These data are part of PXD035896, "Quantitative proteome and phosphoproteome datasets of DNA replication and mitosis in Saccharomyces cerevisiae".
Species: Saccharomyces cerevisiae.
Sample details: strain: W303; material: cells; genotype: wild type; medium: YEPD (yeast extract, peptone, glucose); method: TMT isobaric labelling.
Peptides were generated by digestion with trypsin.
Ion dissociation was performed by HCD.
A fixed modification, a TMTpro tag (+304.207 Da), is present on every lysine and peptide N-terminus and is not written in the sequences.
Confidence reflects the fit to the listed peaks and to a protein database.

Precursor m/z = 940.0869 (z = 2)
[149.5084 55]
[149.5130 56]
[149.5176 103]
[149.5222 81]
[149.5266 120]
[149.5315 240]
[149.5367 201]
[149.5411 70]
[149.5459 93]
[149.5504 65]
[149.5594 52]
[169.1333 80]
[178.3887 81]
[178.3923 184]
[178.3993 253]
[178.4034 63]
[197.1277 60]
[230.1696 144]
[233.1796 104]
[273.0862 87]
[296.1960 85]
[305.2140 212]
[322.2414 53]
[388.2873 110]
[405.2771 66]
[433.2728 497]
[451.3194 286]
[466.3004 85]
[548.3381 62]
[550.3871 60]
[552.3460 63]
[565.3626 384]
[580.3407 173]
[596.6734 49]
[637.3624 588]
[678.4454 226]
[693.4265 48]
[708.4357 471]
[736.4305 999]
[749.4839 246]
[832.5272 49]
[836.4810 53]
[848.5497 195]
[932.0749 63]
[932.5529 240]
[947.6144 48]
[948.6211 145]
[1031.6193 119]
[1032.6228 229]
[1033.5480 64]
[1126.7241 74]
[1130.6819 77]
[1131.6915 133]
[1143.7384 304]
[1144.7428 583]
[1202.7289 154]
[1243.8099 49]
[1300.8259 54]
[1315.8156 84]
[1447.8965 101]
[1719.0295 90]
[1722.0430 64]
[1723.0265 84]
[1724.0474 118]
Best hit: QFGVPVVVAINK - 99%
Modifications: only the fixed ones
Elemental formula: C76[13C]14H149N17[15N]4O21
Calculated monoisotopic mass: 1878.1588 Da
Intensity explained: 56%
Bond coverage: 10 of 11
Protein's organism: Saccharomyces cerevisiae
Residues the ladder does not order: P5-V6
Matched peaks: 736.4305 -> b4; 637.3624 -> b3; 433.2728 -> b1; 708.4357 -> a4; 565.3626 -> y2; 1143.7384 -> y8; 451.3194 -> y1; 749.4839 -> y4; 932.5529 -> b6; 678.4454 -> y3; 305.2140 -> cleaved tag; 848.5497 -> y5; 580.3407 -> b2; 1031.6193 -> b7; 296.1960 -> int VPV; 466.3004 -> int PVVVA; 169.1333 -> int VP-CO; 1130.6819 -> b8; 1126.7241 -> y8-NH3; 405.2771 -> a1; 552.3460 -> a2; 548.3381 -> y2-NH3; 197.1277 -> int VP; 947.6144 -> y6